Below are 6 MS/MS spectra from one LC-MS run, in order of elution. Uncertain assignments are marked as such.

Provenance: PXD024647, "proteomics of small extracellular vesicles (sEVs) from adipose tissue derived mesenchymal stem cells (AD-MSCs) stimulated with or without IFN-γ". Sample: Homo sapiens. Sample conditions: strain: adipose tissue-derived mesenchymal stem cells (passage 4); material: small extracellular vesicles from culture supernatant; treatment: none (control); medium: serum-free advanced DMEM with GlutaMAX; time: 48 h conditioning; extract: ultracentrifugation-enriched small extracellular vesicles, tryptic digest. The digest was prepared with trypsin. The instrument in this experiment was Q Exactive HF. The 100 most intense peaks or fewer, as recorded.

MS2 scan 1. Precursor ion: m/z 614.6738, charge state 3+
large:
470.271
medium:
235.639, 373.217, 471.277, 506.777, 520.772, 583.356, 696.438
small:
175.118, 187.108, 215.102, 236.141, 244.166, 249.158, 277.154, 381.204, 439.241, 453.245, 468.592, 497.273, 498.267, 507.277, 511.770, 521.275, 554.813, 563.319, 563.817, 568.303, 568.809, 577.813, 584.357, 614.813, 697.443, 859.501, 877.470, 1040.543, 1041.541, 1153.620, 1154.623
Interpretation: unknown

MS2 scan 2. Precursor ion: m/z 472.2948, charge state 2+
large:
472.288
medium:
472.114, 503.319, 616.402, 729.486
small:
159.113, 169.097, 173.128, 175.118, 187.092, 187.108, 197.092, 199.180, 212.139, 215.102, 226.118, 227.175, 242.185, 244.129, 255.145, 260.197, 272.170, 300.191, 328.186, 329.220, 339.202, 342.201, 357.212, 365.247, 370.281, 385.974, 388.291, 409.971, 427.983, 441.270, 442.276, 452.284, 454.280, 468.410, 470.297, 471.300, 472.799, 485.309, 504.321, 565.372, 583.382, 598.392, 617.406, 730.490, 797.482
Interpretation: [Formyl]-SVLLDKIK
Confidence: 75%
Alternatives: S[Formyl]VLLDKIK 15%
Ions assigned (top candidate):
187.108: a2
197.092: b2-H2O
199.180: LL-CO internal
215.102: b2
227.175: LL internal
242.185: y2-H2O
244.129: DK internal
260.197: y2
300.191: a3
328.186: b3
342.201: LLD internal
357.212: LDK internal
365.247: y6++
370.281: y3-H2O
388.291: y3
441.270: b4
442.276: b4 M+1
470.297: LLDK internal
471.300: LLDK internal M+1
485.309: y4-H2O
503.319: y4
504.321: y4 M+1
598.392: y5-H2O
616.402: y5
617.406: y5 M+1
729.486: y6
730.490: y6 M+1
797.482: b7

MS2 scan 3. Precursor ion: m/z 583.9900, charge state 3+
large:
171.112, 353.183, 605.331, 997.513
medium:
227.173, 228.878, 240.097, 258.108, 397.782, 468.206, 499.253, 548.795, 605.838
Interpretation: GLEQLLVGGS[Formyl]HLKENK
Confidence: 25%
Alternatives: GLEQLLVGGSHLK[Formyl]ENK 5%
Ions assigned (top candidate):
171.112: b2
227.173: LL internal
240.097: EQ-H2O internal
258.108: EQ internal
499.253: y9++
548.795: y10++
605.331: y11++
605.838: y11++ M+1
997.513: y9

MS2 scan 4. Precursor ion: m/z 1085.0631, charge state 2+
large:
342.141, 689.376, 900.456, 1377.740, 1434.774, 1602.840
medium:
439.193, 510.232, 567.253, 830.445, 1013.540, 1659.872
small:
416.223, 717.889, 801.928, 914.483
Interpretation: [Formyl]-GAQGPAGPAGPPGLIGEQGISGPR
Confidence: 40%
Ions assigned:
342.141: b4
416.223: y4
439.193: b5
510.232: b6
567.253: b7
689.376: y14++
717.889: y15++
801.928: y17++
830.445: y18++
900.456: y9
914.483: y20++
1013.540: y10
1377.740: y14
1434.774: y15
1602.840: y17
1659.872: y18

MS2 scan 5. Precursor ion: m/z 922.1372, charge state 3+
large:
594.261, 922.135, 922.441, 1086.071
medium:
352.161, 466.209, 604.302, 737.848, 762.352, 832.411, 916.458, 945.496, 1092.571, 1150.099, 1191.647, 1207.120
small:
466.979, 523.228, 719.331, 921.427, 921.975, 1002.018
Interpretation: [Formyl]-SVHNGAPAPVSGEKDVVFLLDGSEGVR
Confidence: 40%
Ions assigned:
352.161: b3
466.209: b4
523.228: b5
594.261: b6
604.302: y6
719.331: y7
737.848: b15++
762.352: b8
832.411: y8
916.458: prec-NH3+++
922.135: prec+++
945.496: y9
1002.018: y19++
1086.071: y21++
1092.571: y10
1150.099: y23++
1191.647: y11
1207.120: y24++

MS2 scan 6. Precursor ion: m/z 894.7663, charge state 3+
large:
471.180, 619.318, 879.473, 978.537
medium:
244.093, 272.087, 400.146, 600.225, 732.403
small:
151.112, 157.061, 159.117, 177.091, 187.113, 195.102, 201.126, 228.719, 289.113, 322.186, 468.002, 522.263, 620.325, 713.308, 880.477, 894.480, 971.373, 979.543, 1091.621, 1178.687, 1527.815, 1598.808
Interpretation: [Formyl]-GADQAELEEIAFDSSLVFIPAEFR
Confidence: 90%
Ions assigned:
157.061: b2
244.093: a3
272.087: b3
322.186: y2
400.146: b4
471.180: b5
522.263: y4
600.225: b6
619.318: y5
620.325: y5 M+1
713.308: b7
732.403: y6
879.473: y7
880.477: y7 M+1
978.537: y8
979.543: y8 M+1
1091.621: y9
1598.808: y14